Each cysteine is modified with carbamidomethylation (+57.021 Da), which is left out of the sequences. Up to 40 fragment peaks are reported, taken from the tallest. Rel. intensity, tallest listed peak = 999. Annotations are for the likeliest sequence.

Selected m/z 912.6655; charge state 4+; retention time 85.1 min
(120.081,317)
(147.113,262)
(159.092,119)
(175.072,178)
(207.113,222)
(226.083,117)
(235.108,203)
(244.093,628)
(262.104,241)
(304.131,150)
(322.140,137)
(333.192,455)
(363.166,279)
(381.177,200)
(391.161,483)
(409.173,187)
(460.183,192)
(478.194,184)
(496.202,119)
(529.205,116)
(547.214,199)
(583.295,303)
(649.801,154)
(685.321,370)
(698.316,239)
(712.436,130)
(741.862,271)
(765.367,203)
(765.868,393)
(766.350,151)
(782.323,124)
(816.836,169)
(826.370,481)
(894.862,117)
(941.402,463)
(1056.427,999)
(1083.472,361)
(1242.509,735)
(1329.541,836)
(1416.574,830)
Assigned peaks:
147.113  y1
1083.472  y19++
649.801  b11++
685.321  b12++
741.862  b13++
120.081  F immonium
Proposed sequence: ERFPSLHGDCVALPNGDDGECRGNLFMDINNK (0.60)
Observed mass: 3646.633 Da
Probably mixed in: SSSFSSWDDGADSYWK [z=2] - b2 175.072, b3 262.104, y2 333.192, b4 409.173, b5 496.202, y5 698.316, y7 826.370, y8 941.402, y9 1056.427, y10 1242.509, y11 1329.541, y12 1416.574

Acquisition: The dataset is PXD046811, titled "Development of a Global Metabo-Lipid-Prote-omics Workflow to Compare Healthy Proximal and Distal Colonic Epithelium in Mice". The biological source of the sample is Mus musculus. MTBE/MeOH/NH4Cl extraction; protein pellet lysed in urea, reduced, alkylated, trypsin digested, C18 desalted; nanoLC Q Exactive HF-X, DDA, positive mode. The sample: genotype: wild type; health: healthy. Digest: trypsin. Instrument used: Q Exactive HF-X. Fragmentation used: HCD.